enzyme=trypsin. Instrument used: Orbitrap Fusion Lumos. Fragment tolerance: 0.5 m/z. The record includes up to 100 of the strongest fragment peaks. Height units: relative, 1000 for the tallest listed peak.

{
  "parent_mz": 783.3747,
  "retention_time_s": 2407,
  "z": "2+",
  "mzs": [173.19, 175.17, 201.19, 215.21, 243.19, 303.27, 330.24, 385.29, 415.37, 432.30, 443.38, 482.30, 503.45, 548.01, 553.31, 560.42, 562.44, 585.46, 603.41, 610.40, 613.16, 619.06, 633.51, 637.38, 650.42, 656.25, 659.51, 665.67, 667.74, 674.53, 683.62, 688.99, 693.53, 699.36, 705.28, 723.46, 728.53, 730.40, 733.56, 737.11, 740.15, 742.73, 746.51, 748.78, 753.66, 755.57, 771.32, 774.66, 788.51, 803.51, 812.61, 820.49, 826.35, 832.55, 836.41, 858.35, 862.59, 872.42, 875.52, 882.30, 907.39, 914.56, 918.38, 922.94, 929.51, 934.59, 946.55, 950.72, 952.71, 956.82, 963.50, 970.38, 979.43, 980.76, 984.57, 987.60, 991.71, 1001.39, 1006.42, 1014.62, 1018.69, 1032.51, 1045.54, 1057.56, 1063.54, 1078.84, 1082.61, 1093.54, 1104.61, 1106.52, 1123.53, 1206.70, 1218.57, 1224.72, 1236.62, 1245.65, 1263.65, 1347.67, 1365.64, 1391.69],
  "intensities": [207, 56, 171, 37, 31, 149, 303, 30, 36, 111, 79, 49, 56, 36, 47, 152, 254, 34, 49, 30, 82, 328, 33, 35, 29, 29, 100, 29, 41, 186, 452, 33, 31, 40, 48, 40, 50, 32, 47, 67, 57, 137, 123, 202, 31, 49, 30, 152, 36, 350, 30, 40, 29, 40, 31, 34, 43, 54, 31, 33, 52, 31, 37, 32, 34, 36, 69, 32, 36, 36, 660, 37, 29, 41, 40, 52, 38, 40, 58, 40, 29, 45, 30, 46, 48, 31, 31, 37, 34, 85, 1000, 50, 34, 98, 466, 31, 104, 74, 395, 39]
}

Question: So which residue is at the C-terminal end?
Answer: Arginine, R.

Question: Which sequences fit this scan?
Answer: SIELC[+57.0215]C[+57.0215]GSVKEQR (99%)

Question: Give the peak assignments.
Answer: [(173.19, "a2"), (175.17, "y1"), (201.19, "b2"), (303.27, "y2"), (330.24, "b3"), (415.37, "a4"), (432.30, "y3"), (443.38, "b4"), (560.42, "y4"), (562.44, "y9++"), (603.41, "b5"), (619.06, "y10++"), (659.51, "y5"), (674.53, "y11-H2O++"), (683.62, "y11++"), (728.53, "y6-H2O"), (746.51, "y6"), (774.66, "prec-H2O++"), (803.51, "y7"), (820.49, "b7"), (907.39, "b8"), (946.55, "y8-NH3"), (963.50, "y8"), (1006.42, "b9"), (1106.52, "y9-NH3"), (1123.53, "y9"), (1218.57, "y10-H2O"), (1236.62, "y10"), (1245.65, "b11-H2O"), (1263.65, "b11"), (1347.67, "y11-H2O"), (1365.64, "y11"), (1391.69, "b12")]

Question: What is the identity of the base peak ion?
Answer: The signal at m/z 1123.53 is annotated y9: the last 9 residues (CCGSVKEQR), charge 1+.